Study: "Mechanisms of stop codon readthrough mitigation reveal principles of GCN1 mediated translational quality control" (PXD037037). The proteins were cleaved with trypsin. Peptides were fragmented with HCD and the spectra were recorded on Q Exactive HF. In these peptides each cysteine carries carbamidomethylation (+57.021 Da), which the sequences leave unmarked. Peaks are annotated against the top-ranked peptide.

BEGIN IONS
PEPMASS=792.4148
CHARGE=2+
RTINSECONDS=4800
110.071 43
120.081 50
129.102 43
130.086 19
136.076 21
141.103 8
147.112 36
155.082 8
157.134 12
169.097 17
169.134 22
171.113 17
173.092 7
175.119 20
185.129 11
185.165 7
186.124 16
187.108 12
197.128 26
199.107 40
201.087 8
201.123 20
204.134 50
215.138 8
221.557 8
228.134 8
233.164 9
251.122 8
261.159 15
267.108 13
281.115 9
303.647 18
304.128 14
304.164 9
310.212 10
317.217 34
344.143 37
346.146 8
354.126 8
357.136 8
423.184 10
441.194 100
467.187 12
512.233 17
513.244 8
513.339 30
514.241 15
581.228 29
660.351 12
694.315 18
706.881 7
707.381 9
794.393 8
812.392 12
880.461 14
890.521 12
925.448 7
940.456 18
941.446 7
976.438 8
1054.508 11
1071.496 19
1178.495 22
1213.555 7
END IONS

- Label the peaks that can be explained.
  m/z 147.112: y1
m/z 204.134: y2
m/z 317.217: y3
m/z 513.339: y5
m/z 890.521: y8
m/z 201.087: b2
m/z 467.187: b4
m/z 581.228: b5
m/z 694.315: b6
m/z 940.456: b8
m/z 1071.496: b9
m/z 129.102: y1-H2O
m/z 130.086: y1-NH3
m/z 186.124: y2-H2O
m/z 187.108: y2-NH3
m/z 173.092: a2
m/z 310.212: int PVI
m/z 110.071: imm H
m/z 120.081: imm F

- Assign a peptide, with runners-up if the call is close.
  * AEEHNIVFMPVIGK, 99%

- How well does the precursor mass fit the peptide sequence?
  theoretical_mz=792.4162; error=-1.7 ppm.

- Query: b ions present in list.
  b2, b4, b5, b6, b8 and b9.

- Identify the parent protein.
  Tuftelin-interacting protein 11 (TFIP11, Q9UBB9, Homo sapiens), residues 781 to 794.

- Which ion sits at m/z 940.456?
  The peak at m/z 940.456 is assigned to b8, which represents the first 8 residues (AEEHNIVF), charge 1+.